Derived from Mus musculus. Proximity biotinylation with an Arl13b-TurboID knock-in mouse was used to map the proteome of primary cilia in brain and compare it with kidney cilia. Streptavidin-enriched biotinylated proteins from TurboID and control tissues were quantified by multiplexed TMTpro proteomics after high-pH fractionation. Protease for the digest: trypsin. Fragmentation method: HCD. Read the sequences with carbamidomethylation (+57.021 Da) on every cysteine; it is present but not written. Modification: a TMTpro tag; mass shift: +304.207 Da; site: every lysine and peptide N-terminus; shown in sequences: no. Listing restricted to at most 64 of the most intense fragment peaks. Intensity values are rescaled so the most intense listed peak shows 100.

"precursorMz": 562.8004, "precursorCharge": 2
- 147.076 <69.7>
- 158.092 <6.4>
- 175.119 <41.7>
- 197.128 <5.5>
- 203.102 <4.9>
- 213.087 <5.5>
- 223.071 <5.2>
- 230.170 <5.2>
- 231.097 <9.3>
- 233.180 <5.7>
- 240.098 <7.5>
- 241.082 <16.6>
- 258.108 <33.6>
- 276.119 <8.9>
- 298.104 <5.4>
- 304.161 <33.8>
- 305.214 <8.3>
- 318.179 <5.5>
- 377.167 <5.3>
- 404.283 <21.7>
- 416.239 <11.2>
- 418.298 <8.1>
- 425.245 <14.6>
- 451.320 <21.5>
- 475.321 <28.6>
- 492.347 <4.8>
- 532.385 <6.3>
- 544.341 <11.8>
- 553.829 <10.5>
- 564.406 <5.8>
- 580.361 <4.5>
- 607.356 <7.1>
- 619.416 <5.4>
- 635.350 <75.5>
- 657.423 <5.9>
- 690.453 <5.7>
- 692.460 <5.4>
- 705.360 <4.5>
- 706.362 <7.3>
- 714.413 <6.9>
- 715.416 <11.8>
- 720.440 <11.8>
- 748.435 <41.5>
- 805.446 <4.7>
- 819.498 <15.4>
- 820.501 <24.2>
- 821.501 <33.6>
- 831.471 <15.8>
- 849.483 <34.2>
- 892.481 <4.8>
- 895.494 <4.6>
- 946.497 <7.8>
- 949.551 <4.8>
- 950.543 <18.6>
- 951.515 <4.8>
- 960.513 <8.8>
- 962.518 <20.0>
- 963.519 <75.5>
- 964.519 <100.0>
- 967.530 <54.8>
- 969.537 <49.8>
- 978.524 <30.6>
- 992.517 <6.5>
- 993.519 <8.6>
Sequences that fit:
1. VACITEQ | very high, 99%
PTMs: only the fixed ones
Molecular formula: C41[13C]7H82N10[15N]2O16S
Calculated mass: 1123.5868 Da
Share of listed intensity explained: 35%
Protein match: Dolichyl-diphosphooligosaccharide--protein glycosyltransferase subunit 1 (Rpn1, Q91YQ5)
Location: 476-482
Taxon: Mus musculus
Cleavage: one end was not made by the enzyme
Order not shown by the fragments: none
Fragment ions: 635.350: b3, 147.076: y1, 748.435: b4, 849.483: b5, 258.108: y2-H2O, 978.524: b6, 475.321: b2, 404.283: b1, 831.471: b5-H2O, 720.440: a4, 276.119: y2, 960.513: b6-H2O, 305.214: intact tag, 607.356: a3, 377.167: y3